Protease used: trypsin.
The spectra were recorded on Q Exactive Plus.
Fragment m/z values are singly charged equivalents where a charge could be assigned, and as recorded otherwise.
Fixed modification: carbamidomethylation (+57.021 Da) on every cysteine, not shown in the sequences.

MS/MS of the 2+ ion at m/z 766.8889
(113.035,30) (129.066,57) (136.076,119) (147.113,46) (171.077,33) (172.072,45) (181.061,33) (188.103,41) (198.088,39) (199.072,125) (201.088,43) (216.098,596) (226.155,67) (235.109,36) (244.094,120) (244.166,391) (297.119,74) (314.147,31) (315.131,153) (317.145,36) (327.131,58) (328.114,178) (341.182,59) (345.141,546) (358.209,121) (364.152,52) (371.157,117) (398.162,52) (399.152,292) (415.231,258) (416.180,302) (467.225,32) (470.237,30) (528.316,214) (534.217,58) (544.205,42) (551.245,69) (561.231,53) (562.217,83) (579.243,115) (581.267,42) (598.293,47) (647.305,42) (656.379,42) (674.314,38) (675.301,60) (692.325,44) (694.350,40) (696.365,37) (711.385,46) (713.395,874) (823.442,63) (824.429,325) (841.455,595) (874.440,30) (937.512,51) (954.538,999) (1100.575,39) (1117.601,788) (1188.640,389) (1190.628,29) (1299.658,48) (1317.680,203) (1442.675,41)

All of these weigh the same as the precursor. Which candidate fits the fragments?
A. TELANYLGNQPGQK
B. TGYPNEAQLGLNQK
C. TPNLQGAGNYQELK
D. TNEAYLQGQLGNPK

Option D, TNEAYLQGQLGNPK. Compare the matched b and y ions: 3 for A, 1 for B, 1 for C and 17 for D.

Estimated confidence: secure, 99%
Peak assignments: 147.11 -> y1 | 244.17 -> y2 | 358.21 -> y3 | 415.23 -> y4 | 528.32 -> y5 | 656.38 -> y6 | 713.40 -> y7 | 841.46 -> y8 | 954.54 -> y9 | 1117.60 -> y10 | 1188.64 -> y11 | 1317.68 -> y12 | 216.10 -> b2 | 345.14 -> b3 | 416.18 -> b4 | 579.24 -> b5 | 692.33 -> b6 | 226.16 -> y2-H2O | 341.18 -> y3-NH3 | 696.37 -> y7-NH3 | 824.43 -> y8-NH3 | 937.51 -> y9-NH3 | 1100.58 -> y10-NH3 | 198.09 -> b2-H2O | 199.07 -> b2-NH3 | 327.13 -> b3-H2O | 328.11 -> b3-NH3 | 399.15 -> b4-NH3 | 561.23 -> b5-H2O | 562.22 -> b5-NH3 | 674.31 -> b6-H2O | 675.30 -> b6-NH3 | 188.10 -> a2 | 317.15 -> a3 | 551.25 -> a5 | 172.07 -> internal GN | 201.09 -> internal EA | 235.11 -> internal AY | 244.09 -> internal NE | 297.12 -> internal NEA-H2O | 314.15 -> internal QGQ | 315.13 -> internal NEA | 364.15 -> internal EAY | 136.08 -> imm Y